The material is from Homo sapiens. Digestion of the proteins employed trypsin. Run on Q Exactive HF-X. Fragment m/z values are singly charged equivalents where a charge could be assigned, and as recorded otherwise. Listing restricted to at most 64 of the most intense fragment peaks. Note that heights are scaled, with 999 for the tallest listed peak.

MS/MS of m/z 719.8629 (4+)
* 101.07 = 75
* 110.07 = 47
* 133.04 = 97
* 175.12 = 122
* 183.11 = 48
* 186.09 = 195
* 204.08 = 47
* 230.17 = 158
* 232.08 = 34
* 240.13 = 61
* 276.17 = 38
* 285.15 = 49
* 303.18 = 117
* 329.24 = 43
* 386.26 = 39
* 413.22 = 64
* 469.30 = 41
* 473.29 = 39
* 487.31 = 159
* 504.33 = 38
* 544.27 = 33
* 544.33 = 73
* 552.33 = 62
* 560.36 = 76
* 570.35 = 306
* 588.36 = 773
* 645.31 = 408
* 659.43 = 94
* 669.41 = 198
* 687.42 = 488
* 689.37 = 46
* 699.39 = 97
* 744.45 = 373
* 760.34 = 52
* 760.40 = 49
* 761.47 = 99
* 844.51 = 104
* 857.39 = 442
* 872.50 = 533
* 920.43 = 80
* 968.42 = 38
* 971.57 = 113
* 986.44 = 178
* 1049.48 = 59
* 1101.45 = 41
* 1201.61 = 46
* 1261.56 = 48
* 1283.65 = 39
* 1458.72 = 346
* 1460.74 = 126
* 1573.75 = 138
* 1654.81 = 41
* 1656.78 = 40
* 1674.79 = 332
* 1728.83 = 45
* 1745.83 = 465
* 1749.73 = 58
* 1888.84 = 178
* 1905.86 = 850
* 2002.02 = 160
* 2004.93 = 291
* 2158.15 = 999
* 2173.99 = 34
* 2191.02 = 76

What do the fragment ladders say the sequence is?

The neutral mass of the precursor (m/z 719.8629, 4+) is 2875.422 Da.

In the y series, reading runs from the C-terminus and begins at water plus a proton (19.018):
y1 175.12: +156.10 = R
y2 276.17: +101.05 = T
y3 413.22: +137.05 = H
y4 544.27: +131.05 = M
y5 645.31: +101.04 = T
y6 760.34: +115.03 = D
y7 857.39: +97.05 = P
y8 986.44: +129.05 = E
y9 1101.45: +115.01 = D
y10 1458.72: +357.27 = K(+229.16)
y11 1573.75: +115.03 = D
y12 1674.79: +101.04 = T
y13 1745.83: +71.04 = A
y14 1905.86: +160.03 = C(+57.02)
y15 2004.93: +99.07 = V
Last y ion to whole peptide (MH+): 871.50 = an unresolved gap

The b ions, taken from the N-terminus, build up from a proton (1.007):
b1 329.24: +328.23 = V with the terminal +229.16
b2 386.26: +57.02 = G
b3 487.31: +101.05 = T
b4 588.36: +101.05 = T
b5 687.42: +99.06 = V
b6 744.45: +57.03 = G
b7 872.50: +128.05 = Q
b8 971.57: +99.07 = V

We match the spectrum to [TMT6plex]-VGTTVGQVC[Carbamidomethyl]ATDK[TMT6plex]DEPDTMHTR, calculated mass 2875.421 Da.

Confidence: 0.99
Fragment matches: 101.07 = imm Q, 110.07 = imm H, 133.04 = imm C(cam), 175.12 = y1, 186.09 = int. GQ, 204.08 = int. C[Carbamidomethyl]A-28, 230.17 = tag ion, 232.08 = int. C[Carbamidomethyl]A, 276.17 = y2, 285.15 = int. VGQ, 329.24 = b1, 386.26 = b2, 413.22 = y3, 469.30 = b3-18, 473.29 = int. DK[TMT6plex], 487.31 = b3, 544.27 = y4, 560.36 = a4, 570.35 = b4-18, 588.36 = b4, 645.31 = y5, 659.43 = a5, 669.41 = b5-18, 687.42 = b5, 689.37 = int. TDK[TMT6plex]D, 699.39 = int. K[TMT6plex]DEP, 744.45 = b6, 760.34 = y6, 844.51 = a7, 857.39 = y7, 872.50 = b7, 968.42 = y8-18, 971.57 = b8, 986.44 = y8, 1101.45 = y9, 1458.72 = y10, 1573.75 = y11, 1656.78 = y12-18, 1674.79 = y12, 1745.83 = y13, 1888.84 = y14-17, 1905.86 = y14, 2002.02 = b15-18, 2004.93 = y15